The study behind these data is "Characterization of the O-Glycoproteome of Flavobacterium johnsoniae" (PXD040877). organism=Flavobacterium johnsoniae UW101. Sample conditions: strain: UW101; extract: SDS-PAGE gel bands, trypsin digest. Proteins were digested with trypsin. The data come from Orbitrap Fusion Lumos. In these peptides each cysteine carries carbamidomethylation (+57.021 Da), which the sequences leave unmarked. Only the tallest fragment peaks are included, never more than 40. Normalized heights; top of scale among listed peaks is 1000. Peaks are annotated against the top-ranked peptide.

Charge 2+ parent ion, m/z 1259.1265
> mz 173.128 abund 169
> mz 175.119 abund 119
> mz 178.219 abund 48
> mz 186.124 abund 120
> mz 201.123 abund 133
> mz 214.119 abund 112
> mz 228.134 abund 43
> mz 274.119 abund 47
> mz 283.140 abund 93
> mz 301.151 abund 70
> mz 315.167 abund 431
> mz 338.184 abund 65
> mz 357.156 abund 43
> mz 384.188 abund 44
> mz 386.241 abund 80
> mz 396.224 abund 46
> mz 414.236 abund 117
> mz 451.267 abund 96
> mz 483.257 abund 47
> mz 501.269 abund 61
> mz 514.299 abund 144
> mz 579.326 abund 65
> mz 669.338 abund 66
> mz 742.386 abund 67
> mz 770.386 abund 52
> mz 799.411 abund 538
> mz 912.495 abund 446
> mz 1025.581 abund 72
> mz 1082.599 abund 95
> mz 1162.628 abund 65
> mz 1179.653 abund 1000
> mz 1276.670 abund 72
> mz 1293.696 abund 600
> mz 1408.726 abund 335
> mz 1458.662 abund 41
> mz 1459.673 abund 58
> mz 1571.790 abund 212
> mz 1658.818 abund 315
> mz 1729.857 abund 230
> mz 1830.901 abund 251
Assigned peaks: 175.119 [y1]; 338.184 [y2]; 451.267 [y3]; 579.326 [y4]; 742.386 [y5]; 799.411 [y6]; 912.495 [y7]; 1025.581 [y8]; 1082.599 [y9]; 1179.653 [y10]; 1293.696 [y11]; 1408.726 [y12]; 1571.790 [y13]; 1658.818 [y14]; 1729.857 [y15]; 1830.901 [y16]; 201.123 [b2]; 315.167 [b3]; 414.236 [b4]; 501.269 [b5]; 1162.628 [y10-NH3]; 1276.670 [y11-NH3]; 396.224 [b4-H2O]; 483.257 [b5-H2O]; 669.338 [b6-H2O]; 770.386 [b7-H2O]; 173.128 [a2]; 386.241 [a4]; 186.124 [internal-NV-CO]; 214.119 [internal-NV]; 228.134 [internal-IN]; 274.119 [internal-SW]; 283.140 [internal-NVS-H2O]; 301.151 [internal-NVS]
Call: SINVSWTASYDNPGIIGYQLYR (very strong, 99%)
Modifications: none | Calculated mass: 2516.2336 Da | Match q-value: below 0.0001 | From protein: Fibronectin, type III domain protein (Fjoh_2054, A5FI78) | Position in protein: 137-158 | Precursor neutral mass: 2516.238 Da | Residues whose order the peaks leave open: S1-I2